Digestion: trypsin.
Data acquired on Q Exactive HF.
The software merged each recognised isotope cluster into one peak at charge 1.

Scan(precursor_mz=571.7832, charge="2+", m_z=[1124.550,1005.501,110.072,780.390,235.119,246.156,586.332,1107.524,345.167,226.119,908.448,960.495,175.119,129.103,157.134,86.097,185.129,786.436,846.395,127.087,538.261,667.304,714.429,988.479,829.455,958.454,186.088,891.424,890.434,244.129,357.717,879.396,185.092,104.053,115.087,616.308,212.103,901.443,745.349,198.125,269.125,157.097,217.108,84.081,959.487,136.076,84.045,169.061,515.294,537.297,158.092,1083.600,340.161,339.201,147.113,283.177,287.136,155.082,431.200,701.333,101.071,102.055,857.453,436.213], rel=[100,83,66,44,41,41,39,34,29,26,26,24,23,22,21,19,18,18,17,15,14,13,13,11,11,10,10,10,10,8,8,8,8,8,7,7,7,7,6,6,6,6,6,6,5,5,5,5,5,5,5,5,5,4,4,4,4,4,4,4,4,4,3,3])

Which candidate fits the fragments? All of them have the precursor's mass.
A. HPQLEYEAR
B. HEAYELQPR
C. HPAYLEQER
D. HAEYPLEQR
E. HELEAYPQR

Answer: A

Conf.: 99%
Peak annotations: 84.045 imm(E-H2O), 86.097 imm(L/I), 101.071 imm(Q), 102.055 imm(E), 110.072 imm(H), 136.076 imm(Y), 158.092 y1-NH3, 175.119 y1, 198.125 int(PQ-CO), 217.108 b2-H2O, 226.119 int(PQ), 235.119 b2, 246.156 y2, 339.201 int(PQL), 345.167 b3-H2O, 538.261 y4, 667.304 y5, 780.390 y6, 879.396 b7-H2O, 890.434 y7-H2O, 891.424 y7-NH3, 908.448 y7, 988.479 y8-NH3, 1005.501 y8